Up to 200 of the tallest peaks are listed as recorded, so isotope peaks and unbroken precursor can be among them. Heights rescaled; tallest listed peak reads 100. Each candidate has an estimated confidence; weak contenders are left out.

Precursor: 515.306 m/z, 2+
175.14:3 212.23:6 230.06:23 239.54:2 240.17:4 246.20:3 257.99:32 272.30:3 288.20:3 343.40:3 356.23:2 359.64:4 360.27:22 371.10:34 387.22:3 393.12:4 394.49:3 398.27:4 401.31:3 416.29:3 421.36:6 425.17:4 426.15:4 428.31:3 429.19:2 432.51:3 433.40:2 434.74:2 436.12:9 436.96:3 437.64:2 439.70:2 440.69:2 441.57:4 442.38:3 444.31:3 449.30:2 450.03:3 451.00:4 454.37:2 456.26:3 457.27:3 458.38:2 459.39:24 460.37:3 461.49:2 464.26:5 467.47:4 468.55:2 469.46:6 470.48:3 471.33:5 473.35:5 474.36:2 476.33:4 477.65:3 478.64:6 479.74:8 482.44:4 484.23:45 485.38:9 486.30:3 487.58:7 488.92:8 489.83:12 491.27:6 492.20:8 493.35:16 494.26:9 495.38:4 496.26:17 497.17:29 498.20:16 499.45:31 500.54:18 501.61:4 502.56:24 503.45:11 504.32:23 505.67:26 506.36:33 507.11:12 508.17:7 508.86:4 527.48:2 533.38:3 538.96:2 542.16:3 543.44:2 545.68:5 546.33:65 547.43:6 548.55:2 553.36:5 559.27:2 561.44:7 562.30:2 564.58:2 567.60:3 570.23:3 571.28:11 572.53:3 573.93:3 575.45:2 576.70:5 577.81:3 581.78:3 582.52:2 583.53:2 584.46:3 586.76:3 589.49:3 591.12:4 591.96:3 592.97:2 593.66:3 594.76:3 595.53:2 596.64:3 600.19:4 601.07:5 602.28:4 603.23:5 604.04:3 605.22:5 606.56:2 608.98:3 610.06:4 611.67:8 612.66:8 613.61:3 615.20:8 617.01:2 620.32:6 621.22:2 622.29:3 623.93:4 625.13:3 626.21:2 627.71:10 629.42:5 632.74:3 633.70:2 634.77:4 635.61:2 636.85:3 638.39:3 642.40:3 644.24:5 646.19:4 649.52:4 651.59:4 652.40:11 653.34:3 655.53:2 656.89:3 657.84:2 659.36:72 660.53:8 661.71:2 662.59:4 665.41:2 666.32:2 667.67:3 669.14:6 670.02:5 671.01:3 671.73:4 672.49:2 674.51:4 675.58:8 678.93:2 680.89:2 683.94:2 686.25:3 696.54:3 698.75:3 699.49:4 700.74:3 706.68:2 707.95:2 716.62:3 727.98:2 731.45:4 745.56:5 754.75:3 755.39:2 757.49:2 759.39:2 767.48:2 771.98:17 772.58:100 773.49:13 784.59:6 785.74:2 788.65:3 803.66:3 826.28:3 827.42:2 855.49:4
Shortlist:
- [Carbamidomethyl]-SLLLSVNAR | fair
Neutral mass: 1028.597 Da
Interpreted peaks: [(175.14, "y1"), (230.06, "a2"), (257.99, "b2"), (360.27, "y3"), (371.10, "b3"), (459.39, "y4"), (460.37, "y4 13C"), (484.23, "b4"), (485.38, "b4 13C"), (506.36, "prec-H2O^2"), (507.11, "prec-NH3^2"), (546.33, "y5"), (547.43, "y5 13C"), (571.28, "b5"), (652.40, "b6-H2O"), (653.34, "b6-H2O 13C"), (659.36, "y6"), (660.53, "y6 13C"), (772.58, "y7"), (773.49, "y7 13C"), (855.49, "b8")]

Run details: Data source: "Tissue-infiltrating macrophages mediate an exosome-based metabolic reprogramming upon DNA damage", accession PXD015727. Biological source: Mus musculus. Recorded for this sample: run type: fraction series; material: bone marrow-derived macrophage conditioned medium; medium: serum-free medium; time: 24 hours culture; extract: SDS-PAGE gel slices, in-gel trypsin digest. Proteins were digested with trypsin. Data acquired on LTQ Orbitrap. Expect fragment mass errors of up to 0.5 m/z.